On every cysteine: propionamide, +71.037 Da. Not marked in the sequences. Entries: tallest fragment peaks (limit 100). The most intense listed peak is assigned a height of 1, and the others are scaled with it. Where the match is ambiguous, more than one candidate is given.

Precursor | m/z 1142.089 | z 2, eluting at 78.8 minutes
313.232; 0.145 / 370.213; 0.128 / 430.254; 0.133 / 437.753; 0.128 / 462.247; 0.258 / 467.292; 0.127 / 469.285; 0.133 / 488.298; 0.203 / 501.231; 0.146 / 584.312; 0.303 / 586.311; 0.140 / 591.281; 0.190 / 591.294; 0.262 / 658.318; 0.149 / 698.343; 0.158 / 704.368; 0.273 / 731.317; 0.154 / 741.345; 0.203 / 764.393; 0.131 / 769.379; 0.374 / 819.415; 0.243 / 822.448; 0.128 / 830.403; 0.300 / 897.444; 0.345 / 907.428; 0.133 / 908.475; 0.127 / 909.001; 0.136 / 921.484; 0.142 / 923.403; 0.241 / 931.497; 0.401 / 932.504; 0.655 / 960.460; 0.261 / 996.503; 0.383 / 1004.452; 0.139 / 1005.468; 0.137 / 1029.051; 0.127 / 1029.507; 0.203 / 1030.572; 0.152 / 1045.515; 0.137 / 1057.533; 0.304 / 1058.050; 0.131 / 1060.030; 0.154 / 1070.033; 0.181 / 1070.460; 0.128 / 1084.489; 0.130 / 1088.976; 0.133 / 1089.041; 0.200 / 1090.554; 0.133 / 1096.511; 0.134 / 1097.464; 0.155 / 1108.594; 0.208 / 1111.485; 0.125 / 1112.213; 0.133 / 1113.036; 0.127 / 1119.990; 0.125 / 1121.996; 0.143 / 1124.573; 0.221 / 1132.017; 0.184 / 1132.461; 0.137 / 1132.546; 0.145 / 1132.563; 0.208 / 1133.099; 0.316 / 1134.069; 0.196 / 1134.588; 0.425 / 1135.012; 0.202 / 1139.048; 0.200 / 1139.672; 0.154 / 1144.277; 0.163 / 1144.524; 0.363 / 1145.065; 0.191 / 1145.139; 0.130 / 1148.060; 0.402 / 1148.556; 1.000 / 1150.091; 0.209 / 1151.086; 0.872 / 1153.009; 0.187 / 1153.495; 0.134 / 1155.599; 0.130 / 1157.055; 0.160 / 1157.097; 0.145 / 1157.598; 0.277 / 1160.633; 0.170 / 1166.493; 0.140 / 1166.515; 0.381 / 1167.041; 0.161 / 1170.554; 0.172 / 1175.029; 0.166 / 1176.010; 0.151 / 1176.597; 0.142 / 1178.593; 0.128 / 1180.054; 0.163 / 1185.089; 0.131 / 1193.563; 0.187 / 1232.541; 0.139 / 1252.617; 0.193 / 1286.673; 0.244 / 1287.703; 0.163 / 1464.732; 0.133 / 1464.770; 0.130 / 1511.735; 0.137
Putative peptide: VAAQVDGGAQVQQVLNIECLR selected as M+1, likely; alternatively VAAQVDGGAQVQQVLN[+0.9840]IECLR, unlikely
Deamidation and a 13C precursor both add about 1 Da.
Source protein: AP-2 complex subunit alpha-1 (AP2A1, O95782)
Protein's organism: Homo sapiens
Precursor neutral mass: 2282.163 Da (M+1 peak)
Matched peaks (top candidate): 462.247 y3 | 591.294 y4 | 704.368 y5 | 931.497 y7 | 1030.572 y8 | 1286.673 y10 | 370.213 b4 | 469.285 b5 | 584.312 b6 | 698.343 b8 | 769.379 b9 | 897.444 b10 | 996.503 b11 | 1124.573 b12 | 1252.617 b13 | 1464.770 b15 | 1133.099 prec-NH3++ | 932.504 y7 isotope

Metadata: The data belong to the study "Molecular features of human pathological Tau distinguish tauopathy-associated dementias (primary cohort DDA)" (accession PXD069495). Sample from Homo sapiens. The protease used was trypsin. Instrument = timsTOF Pro.